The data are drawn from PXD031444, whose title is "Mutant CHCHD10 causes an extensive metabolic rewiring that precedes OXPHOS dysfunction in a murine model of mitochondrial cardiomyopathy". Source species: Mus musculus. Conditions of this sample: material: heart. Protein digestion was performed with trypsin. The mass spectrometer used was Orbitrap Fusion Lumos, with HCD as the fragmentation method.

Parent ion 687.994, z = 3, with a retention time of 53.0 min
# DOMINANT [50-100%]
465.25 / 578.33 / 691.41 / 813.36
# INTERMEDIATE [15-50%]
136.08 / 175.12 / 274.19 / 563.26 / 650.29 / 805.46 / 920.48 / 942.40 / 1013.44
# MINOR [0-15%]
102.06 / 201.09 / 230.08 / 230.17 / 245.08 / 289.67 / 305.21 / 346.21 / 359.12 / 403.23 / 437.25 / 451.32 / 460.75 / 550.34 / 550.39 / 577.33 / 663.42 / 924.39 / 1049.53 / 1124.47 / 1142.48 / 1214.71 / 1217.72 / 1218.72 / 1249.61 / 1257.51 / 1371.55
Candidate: [TMTpro]-C[Carbamidomethyl]LLNDEAEYSC[Carbamidomethyl]EVR (99%)
Modified residues: a TMTpro tag on the N-terminus, carbamidomethylation on C1 and carbamidomethylation on C11; Explained intensity: 88%; Bond coverage: 13 of 13; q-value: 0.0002; Protein match: Titin (Ttn, A2ASS6); Protein's organism: Mus musculus; Measured neutral mass: 2060.960 Da
Annotation: y1 175.12, y2 274.19, y3 403.23, y4 563.26, y5 650.29, y6 813.36, y7 942.40, y8 1013.44, y9 1142.48, y10 1257.51, y11 1371.55, b1 465.25, b2 578.33, b3 691.41, b4 805.46, b5 920.48, b6 1049.53, b8 1249.61, y7-H2O 924.39, y9-H2O 1124.47, a1 437.25, a2 550.34, a3 663.42, int(EA) 201.09, int(ND) 230.08, int(DE) 245.08, int(NDE) 359.12, Imm-E 102.06, Imm-Y 136.08, cleaved tag 305.21